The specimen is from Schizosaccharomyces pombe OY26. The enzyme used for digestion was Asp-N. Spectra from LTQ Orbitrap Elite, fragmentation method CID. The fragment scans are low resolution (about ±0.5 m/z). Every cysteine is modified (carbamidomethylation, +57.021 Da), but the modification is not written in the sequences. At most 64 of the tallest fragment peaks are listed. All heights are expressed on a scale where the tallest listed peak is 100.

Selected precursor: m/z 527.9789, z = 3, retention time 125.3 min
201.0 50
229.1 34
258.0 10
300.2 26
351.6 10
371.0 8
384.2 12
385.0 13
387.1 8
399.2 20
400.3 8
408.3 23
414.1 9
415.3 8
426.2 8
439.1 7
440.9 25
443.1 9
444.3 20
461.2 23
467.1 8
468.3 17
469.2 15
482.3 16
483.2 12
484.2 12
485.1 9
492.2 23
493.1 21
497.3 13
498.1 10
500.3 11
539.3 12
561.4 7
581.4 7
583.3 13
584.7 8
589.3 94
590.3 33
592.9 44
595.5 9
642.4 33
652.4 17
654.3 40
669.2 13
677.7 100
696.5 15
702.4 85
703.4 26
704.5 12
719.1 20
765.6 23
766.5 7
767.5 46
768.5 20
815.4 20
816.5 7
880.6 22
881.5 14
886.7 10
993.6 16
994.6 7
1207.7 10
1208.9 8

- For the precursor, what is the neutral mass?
  Computed: 1580.915 Da. Method: (m/z − 1.00728) × 3.

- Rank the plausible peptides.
  1. DLAVLALAIIKQGEQ [high, 99%]

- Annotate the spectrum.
  y13++ 677.7, y5 589.3, y6 702.4, a2 201.0, b8 767.5, b13++ 654.3, b2 229.1, y5 13C 590.3, y6 13C 703.4, b3 300.2, b9++ 440.9, y7++ 408.3, y4 461.2, b9 880.6, b4 399.2, y7 815.4, b8 13C 768.5, b10 993.6, b7 696.5, b9 13C 881.5, b10++ 497.3, b6 583.3, b8++ 384.2, y9++ 500.3, b10 13C 994.6, b11++ 561.4, y7 13C 816.5